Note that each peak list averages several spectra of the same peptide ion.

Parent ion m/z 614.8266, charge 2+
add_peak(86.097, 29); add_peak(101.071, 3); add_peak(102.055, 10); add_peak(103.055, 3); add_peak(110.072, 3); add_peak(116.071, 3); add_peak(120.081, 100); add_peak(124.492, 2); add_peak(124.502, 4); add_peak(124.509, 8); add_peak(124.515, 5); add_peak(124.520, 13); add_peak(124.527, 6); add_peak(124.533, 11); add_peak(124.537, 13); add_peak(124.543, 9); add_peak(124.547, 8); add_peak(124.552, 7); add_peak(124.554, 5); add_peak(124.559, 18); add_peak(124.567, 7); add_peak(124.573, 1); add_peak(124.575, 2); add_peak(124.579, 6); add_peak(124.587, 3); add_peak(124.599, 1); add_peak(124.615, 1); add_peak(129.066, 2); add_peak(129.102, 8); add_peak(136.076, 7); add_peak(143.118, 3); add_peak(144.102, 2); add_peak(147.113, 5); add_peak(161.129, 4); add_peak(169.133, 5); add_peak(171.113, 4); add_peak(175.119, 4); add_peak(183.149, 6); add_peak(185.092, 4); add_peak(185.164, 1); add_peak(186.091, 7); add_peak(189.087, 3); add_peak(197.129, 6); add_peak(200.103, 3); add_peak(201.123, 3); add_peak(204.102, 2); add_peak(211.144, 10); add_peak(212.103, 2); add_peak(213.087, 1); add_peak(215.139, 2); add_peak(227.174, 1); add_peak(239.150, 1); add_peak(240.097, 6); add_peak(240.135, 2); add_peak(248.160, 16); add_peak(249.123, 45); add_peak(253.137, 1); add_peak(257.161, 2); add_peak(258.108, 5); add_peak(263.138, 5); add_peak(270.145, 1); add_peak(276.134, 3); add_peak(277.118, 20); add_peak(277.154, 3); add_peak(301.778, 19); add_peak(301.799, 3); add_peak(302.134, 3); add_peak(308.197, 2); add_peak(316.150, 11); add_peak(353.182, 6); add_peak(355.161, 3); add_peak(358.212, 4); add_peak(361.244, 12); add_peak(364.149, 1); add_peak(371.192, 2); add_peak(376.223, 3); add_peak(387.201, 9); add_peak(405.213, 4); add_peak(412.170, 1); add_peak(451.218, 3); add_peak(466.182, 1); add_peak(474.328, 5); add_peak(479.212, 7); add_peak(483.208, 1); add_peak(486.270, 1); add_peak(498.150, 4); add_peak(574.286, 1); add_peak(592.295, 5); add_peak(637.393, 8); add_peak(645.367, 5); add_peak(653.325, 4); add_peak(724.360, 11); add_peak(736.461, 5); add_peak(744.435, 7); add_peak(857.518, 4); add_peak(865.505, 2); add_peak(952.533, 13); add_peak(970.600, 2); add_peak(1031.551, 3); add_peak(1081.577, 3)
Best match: FESEVYILSK[Methyl] 99%
Monoisotopic mass: 1227.6387 Da; Order taken from the database: none
What each peak is: imm. F = 120.081, a2 = 249.123, imm. L/I = 86.097, b2 = 277.118, y2 = 248.160, y8 = 952.533, y3 = 361.244, SEV internal = 316.150, imm. E = 102.055, y5 = 637.393, imm. Y = 136.076, SEVY internal = 479.212, VY internal = 263.138, y4 = 474.328, y6 = 736.461, y1 = 161.129, YI internal = 277.154, y1-18 = 143.118, y9 = 1081.577, VYI internal = 376.223, LS internal = 201.123, y1-17 = 144.102, y7 = 865.505, b3 = 364.149, IL internal = 227.174

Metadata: This sample is of Escherichia coli origin. Which fragmentation method? HCD.